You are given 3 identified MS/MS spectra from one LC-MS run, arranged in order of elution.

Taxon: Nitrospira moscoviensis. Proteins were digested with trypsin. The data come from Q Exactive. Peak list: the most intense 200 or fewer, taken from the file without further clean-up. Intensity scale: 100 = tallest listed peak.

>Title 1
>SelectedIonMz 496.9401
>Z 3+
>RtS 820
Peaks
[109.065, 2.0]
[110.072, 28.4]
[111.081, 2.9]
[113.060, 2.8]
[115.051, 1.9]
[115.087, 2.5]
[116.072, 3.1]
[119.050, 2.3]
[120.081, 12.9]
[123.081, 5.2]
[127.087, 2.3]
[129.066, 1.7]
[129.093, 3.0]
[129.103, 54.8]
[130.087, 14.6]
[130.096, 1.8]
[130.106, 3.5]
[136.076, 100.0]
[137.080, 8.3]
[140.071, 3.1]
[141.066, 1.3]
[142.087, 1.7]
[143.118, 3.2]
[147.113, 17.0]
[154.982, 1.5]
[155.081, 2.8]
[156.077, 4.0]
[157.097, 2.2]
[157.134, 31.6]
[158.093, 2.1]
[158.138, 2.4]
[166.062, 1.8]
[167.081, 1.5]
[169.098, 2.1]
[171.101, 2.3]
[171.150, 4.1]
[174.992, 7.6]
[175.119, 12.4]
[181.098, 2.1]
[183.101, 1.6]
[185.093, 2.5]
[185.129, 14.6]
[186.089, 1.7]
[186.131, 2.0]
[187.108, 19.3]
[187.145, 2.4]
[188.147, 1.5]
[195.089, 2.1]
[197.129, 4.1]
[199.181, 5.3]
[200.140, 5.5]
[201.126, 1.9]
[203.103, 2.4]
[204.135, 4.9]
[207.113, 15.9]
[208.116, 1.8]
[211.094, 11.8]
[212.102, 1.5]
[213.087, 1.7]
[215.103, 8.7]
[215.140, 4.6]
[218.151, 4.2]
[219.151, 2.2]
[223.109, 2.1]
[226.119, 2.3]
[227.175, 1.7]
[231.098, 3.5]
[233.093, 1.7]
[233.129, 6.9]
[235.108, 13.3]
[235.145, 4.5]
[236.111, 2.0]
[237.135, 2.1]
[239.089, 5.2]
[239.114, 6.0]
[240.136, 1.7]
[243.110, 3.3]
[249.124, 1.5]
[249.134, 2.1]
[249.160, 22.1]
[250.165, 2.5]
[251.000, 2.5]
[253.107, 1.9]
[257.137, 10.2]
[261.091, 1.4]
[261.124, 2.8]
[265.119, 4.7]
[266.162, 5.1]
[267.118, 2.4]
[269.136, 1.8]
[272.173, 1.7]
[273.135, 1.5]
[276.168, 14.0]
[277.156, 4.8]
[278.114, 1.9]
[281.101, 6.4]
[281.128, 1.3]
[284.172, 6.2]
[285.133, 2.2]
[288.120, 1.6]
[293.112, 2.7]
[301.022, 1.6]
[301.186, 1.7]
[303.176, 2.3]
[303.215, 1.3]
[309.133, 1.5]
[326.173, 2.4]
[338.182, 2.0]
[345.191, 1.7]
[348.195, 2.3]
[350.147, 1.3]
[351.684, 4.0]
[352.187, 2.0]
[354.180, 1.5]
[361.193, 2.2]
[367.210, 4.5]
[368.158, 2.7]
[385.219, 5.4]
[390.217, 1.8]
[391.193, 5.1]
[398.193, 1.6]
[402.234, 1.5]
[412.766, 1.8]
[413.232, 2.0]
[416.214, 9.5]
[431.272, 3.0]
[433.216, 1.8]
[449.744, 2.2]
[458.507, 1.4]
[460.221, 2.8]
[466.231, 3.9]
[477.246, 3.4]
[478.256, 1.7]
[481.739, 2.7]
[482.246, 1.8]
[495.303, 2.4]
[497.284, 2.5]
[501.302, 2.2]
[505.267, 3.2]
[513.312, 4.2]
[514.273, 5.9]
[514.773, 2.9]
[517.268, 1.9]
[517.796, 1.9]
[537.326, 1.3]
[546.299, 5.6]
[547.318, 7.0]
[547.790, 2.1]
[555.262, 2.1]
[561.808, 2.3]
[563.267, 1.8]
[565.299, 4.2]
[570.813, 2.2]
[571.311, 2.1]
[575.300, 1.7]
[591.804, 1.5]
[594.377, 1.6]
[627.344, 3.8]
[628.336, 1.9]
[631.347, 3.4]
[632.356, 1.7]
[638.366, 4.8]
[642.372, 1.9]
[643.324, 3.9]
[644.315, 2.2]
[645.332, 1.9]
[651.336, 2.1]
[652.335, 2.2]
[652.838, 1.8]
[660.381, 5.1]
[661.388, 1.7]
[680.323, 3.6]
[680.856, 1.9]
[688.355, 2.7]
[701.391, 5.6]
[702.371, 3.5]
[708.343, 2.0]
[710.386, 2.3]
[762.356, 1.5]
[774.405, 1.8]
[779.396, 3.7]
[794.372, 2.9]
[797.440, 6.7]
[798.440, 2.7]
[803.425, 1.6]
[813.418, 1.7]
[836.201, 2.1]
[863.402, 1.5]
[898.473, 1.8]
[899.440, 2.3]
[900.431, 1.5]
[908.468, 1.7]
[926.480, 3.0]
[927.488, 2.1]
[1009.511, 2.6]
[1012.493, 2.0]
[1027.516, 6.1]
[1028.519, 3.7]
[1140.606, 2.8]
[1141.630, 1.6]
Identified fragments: y1 147.113, y2 284.172, y3 385.219, y4 513.312, y5 660.381, y6 797.440, y7 926.480, y8 1027.516, y8^2+ 514.273, y9 1140.606, y9^2+ 570.813, y10^2+ 652.335, b2 185.129, b3 348.195, y1-H2O 129.103, y1-NH3 130.087, y2-H2O 266.162, y3-H2O 367.210, y4-H2O 495.303, y5-H2O 642.372, y6-H2O^2+ 390.217, y7-H2O 908.468, y8-H2O 1009.511, y8-H2O^2+ 505.267, y9-H2O^2+ 561.808, a2 157.134, int TEH-H2O 350.147, int TEH 368.158, int HFK 413.232, immonium H 110.072, immonium F 120.081, immonium Y 136.076, y1-H2O isotope 130.106, immonium Y isotope 137.080, a2 isotope 158.138, b2 isotope 186.131, y8^2+ isotope 514.773, y9^2+ isotope 571.311, y10^2+ isotope 652.838, y5 isotope 661.388, y6 isotope 798.440, y7 isotope 927.488, y8 isotope 1028.519
Peptide call: IAYLTEHFKTHK at M+1
Confidence: 99%
Next best: n/a
Modified residues: none

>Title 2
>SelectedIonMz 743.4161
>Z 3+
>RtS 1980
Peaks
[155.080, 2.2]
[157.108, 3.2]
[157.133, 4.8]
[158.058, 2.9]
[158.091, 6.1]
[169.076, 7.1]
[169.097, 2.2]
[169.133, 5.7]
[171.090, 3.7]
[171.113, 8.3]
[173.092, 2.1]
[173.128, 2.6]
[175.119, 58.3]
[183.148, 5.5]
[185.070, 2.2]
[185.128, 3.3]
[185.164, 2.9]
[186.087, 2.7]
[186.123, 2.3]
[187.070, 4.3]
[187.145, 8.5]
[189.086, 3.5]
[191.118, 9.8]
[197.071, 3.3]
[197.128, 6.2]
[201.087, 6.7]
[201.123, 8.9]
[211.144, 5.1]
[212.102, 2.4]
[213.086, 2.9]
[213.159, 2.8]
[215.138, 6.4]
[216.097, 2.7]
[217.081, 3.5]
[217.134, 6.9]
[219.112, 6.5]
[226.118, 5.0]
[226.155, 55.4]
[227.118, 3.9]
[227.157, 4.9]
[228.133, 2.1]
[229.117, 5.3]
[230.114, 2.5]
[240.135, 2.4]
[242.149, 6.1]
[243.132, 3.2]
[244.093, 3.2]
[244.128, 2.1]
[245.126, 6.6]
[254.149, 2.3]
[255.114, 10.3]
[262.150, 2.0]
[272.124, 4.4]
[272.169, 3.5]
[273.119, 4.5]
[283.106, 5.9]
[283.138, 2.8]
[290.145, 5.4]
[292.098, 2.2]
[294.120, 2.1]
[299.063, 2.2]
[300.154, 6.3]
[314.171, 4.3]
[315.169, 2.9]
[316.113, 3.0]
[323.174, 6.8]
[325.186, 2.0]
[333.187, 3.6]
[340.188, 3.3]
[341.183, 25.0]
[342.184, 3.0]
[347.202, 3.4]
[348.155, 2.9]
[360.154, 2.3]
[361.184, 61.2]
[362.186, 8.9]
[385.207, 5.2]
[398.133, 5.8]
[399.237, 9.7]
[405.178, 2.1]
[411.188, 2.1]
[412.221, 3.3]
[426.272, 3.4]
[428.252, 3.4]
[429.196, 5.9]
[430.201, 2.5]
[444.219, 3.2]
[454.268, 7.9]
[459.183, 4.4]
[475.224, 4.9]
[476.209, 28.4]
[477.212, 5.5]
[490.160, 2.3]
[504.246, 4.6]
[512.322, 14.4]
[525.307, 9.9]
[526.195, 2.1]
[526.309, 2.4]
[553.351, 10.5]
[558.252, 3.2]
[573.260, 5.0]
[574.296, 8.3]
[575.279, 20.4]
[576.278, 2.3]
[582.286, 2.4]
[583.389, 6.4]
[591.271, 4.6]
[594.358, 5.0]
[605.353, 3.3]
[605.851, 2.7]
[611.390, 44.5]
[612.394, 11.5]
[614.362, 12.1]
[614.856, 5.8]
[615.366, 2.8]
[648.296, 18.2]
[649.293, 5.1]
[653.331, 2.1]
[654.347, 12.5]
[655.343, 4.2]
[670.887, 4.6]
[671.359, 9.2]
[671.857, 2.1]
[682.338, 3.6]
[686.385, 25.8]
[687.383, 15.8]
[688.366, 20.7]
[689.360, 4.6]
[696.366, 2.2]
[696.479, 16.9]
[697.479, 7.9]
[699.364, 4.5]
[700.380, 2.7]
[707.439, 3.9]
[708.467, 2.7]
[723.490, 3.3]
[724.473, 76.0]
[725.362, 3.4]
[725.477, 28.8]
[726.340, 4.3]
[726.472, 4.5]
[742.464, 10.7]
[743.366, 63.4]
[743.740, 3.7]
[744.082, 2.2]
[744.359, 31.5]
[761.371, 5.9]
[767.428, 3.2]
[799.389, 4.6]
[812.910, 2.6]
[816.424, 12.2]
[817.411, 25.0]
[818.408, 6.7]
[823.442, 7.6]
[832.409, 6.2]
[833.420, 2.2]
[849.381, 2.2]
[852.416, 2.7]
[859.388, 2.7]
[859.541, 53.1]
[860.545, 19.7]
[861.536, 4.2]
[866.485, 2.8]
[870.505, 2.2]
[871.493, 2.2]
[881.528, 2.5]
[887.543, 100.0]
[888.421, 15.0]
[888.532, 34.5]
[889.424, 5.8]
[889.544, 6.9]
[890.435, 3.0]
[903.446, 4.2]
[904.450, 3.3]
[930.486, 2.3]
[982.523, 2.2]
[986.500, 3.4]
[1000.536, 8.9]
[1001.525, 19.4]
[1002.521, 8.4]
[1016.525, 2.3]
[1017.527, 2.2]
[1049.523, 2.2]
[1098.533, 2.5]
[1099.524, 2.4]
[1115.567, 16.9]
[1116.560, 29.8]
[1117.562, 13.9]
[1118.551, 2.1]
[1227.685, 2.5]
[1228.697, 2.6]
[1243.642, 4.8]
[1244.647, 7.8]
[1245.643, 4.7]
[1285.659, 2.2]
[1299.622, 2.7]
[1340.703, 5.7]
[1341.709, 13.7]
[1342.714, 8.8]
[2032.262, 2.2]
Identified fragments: y1 175.119, y2 290.145, y3 361.184, y4 476.209, y5 575.279, y6 688.366, y7 817.411, y9 1001.525, y10 1116.560, y11 1244.647, y12 1341.709, y12^2+ 671.359, b3 399.237, b4 512.322, b5 611.390, b6 724.473, b7 887.543, b10^2+ 614.362, y1-H2O 157.108, y1-NH3 158.091, y2-NH3 273.119, y4-NH3 459.183, y5-NH3 558.252, y7-H2O 799.389, y10-H2O 1098.533, b3-H2O^2+ 191.118, b5-NH3 594.358, b6-NH3 707.439, b7-NH3 870.505, b10-H2O^2+ 605.353, a6 696.479, a7 859.541, int LA-CO 157.133, int AE-CO 173.092, int LA 185.128, int IV-CO 185.164, int AE 201.087, int DL-CO 201.123, int IV 213.159, int PK 226.155, int DL 229.117, int DLA 300.154, int LAE 314.171, int PKD 341.183, int KDLA 428.252, int DLAE 429.196, int PKDL 454.268, int YPKD 504.246, int PKDLA 525.307, int PKDLAE 654.347, int PK isotope 227.157, int PKD isotope 342.184, y3 isotope 362.186, int DLAE isotope 430.201, y4 isotope 477.212, int PKDLA isotope 526.309, y5 isotope 576.278, b10-H2O^2+ isotope 605.851, b5 isotope 612.394, y12^2+ isotope 671.857, a6 isotope 697.479, b6 isotope 725.477, y7 isotope 818.408, a7 isotope 860.545, y9 isotope 1002.521, y10 isotope 1117.562, y11 isotope 1245.643, y12 isotope 1342.714
Peptide call: RIEIVLYPKDLAEIVN[Deamidated]ADR
Confidence: 99%
Next best: n/a
Modified residues: deamidation on N16

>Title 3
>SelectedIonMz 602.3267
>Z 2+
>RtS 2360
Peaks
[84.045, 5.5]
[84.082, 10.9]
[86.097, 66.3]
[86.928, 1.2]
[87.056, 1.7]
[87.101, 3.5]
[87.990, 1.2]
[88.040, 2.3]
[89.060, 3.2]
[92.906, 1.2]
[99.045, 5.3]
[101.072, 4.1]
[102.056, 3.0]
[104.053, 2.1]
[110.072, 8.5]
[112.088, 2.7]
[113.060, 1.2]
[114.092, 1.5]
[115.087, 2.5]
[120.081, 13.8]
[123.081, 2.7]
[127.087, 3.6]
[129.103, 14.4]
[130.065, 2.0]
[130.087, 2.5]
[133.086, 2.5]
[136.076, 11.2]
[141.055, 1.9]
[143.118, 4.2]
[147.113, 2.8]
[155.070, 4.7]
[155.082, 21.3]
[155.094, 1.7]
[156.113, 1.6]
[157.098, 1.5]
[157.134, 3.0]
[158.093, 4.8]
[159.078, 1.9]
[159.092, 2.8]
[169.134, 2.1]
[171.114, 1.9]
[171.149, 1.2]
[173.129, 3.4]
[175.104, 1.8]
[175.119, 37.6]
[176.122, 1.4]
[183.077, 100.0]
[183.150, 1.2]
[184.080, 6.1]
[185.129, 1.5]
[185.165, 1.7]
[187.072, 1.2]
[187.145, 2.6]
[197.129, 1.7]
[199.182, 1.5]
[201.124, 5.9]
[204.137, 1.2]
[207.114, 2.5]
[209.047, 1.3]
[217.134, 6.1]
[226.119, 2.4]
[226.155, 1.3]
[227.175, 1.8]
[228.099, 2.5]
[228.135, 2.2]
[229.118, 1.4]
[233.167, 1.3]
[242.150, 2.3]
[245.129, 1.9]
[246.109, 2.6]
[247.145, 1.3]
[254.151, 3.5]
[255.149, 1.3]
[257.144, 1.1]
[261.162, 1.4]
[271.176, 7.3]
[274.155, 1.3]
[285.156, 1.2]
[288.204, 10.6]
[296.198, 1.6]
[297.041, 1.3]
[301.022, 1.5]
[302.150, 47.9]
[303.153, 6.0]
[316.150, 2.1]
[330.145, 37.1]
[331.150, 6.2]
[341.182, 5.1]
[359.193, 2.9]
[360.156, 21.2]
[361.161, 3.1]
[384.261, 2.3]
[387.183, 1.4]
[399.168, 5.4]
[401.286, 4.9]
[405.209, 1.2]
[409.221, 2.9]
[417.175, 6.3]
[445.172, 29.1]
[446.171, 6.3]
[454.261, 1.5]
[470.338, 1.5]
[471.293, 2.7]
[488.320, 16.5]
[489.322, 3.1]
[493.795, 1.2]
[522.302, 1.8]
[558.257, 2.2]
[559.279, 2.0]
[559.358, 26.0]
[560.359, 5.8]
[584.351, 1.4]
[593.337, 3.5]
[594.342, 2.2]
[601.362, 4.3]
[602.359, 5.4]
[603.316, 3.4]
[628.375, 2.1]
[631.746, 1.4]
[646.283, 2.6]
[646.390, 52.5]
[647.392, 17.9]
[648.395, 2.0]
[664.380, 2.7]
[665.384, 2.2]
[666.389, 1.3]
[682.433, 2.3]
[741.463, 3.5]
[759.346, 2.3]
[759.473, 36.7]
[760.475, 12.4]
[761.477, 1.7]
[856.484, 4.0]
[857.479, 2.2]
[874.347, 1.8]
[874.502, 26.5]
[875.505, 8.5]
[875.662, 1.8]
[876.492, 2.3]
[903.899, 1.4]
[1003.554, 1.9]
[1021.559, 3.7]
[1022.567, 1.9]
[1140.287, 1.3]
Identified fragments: y1 175.119, y2 288.204, y3 401.286, y4 488.320, y5 559.358, y6 646.390, y7 759.473, y8 874.502, b2 183.077, b3 330.145, b4 445.172, b5 558.257, y1-NH3 158.093, y2-NH3 271.176, y3-NH3 384.261, y4-NH3 471.293, y6-H2O 628.375, y7-H2O 741.463, y8-H2O 856.484, y9-H2O 1003.554, a2 155.082, a3 302.150, a4 417.175, int SA 159.078, int LS-CO 173.129, int LL-CO 199.182, int LS 201.124, int PF-CO 217.134, int LL 227.175, int SAS-H2O 228.099, int DL 229.118, int PF 245.129, int SAS 246.109, int DLS 316.150, int LSAS 359.193, int PFD 360.156, immonium L/I 86.097, immonium D 88.040, immonium R-NH3 112.088, immonium F 120.081, immonium L/I isotope 87.101, y1 isotope 176.122, b2 isotope 184.080, a3 isotope 303.153, b3 isotope 331.150, int PFD isotope 361.161, y4 isotope 489.322, y5 isotope 560.359, y6 isotope 647.392, y6 2nd isotope 648.395, y7 isotope 760.475, y7 2nd isotope 761.477, y8 isotope 875.505
Peptide call: [Formyl]-GPFDLSASLLR
Confidence: 90%
Next best: n/a
Modified residues: formylation on the N-terminus